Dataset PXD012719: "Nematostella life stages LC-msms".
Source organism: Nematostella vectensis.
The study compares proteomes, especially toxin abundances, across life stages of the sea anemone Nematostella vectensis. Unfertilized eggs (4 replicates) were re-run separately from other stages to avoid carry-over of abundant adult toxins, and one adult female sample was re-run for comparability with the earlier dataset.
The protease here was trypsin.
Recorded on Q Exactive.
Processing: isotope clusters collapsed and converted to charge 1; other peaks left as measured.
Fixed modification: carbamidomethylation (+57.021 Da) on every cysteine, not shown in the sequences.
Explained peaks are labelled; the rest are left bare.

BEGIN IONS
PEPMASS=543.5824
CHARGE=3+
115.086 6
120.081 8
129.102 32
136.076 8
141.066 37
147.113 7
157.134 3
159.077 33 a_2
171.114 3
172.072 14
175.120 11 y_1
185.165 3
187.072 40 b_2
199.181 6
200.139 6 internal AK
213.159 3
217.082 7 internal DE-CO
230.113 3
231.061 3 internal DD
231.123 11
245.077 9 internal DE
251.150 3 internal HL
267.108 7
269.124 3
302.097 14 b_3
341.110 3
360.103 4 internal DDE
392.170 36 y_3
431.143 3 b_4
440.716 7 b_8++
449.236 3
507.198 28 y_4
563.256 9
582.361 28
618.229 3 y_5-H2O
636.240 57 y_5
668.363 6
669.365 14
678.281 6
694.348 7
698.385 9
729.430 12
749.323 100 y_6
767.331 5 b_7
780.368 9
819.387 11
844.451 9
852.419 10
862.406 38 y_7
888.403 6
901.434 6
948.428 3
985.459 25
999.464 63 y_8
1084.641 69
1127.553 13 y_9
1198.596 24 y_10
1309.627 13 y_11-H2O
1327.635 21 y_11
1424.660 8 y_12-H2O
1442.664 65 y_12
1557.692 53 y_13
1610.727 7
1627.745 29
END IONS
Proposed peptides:
1. ADDEAKHLLEDCGR, probability 0.99
Modified residues: only the fixed ones | Mass error: -0.4 ppm | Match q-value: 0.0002 | Protein match: UspA domain-containing protein (NEMVEDRAFT_v1g244537, A7SDN9) | Residues: 73-86 | Order not fixed by the main ion series: C12-G13